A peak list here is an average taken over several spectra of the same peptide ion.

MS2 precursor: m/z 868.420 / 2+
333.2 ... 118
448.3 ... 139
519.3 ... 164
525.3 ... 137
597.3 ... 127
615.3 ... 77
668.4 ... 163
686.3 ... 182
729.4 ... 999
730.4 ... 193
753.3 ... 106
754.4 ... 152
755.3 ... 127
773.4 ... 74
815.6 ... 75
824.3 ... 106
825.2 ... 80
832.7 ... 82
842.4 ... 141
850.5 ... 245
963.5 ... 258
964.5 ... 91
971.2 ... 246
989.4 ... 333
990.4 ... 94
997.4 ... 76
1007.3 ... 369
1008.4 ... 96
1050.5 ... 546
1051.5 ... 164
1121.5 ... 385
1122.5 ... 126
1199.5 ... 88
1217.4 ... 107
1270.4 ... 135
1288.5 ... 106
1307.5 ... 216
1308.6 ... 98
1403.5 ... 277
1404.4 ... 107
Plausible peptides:
1. EVAEWASSFPLADKW - 99%
Modifications: none; Monoisotopic mass: 1734.8253 Da; Matched intensity: 78%; Bonds covered: 9 of 14; Taxon: Schizosaccharomyces pombe; Order taken from the database: E1-V2, A3-E4, S8-F9, P10-L11, K14-W15
Peak assignments:
ion	m/z
y2	333.2
y3	448.3
y4	519.3
b5-H2O	597.3
b6-H2O	668.4
b6	686.3
y6	729.4
y6 13C	730.4
y13 2+	754.4
b7	773.4
b8-H2O	842.4
y8	963.5
y8 13C	964.5
b9-H2O	989.4
b9-H2O 13C	990.4
b9	1007.3
b9 13C	1008.4
y9	1050.5
y9 13C	1051.5
y10	1121.5
y10 13C	1122.5
b11-H2O	1199.5
b12	1288.5
y11	1307.5
y11 13C	1308.6
b13	1403.5
b13 13C	1404.4

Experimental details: Sample organism: Schizosaccharomyces pombe. Tandem mass spectra were obtained by CID. Fragment masses are of low resolution, good to about 0.5 m/z.